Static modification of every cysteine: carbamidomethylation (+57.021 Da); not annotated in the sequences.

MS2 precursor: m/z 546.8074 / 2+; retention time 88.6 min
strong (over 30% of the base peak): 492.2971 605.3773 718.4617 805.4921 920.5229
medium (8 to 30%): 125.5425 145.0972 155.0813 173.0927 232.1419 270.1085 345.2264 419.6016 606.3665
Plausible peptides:
#1 ATDSLLFIGR - confident
Modifications: none; Molecular formula: C49H81N13O15; Calculated mass: 1091.5975 Da; Error: +2.5 ppm; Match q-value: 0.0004; Protein: Heterochromatin-associated protein MENT (BV898_16905, A0A9X6NLC7); Residues: 380-389; Protein's organism: Hypsibius exemplaris; Precursor neutral mass: 1091.600 Da; Order not fixed by the main ion series: A1-T2, G9-R10
Labelled peaks:
- y2 +GR, 232.1419
- y3 +I, 345.2264
- y4 +F, 492.2971
- y5 +L, 605.3773
- y6 +L, 718.4617
- y7 +S, 805.4921
- y8 +D, 920.5229
- b2 +AT, 173.0927
- b2-H2O, 155.0813
- b3-H2O, 270.1085
- a2, 145.0972

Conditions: The study's record names Ramazzottius varieornatus and Hypsibius exemplaris. Recorded for this sample: material: storage cells; treatment: starved 48 h. The proteins were cleaved with trypsin. Precursors were fragmented using HCD; instrument: Orbitrap Exploris 480.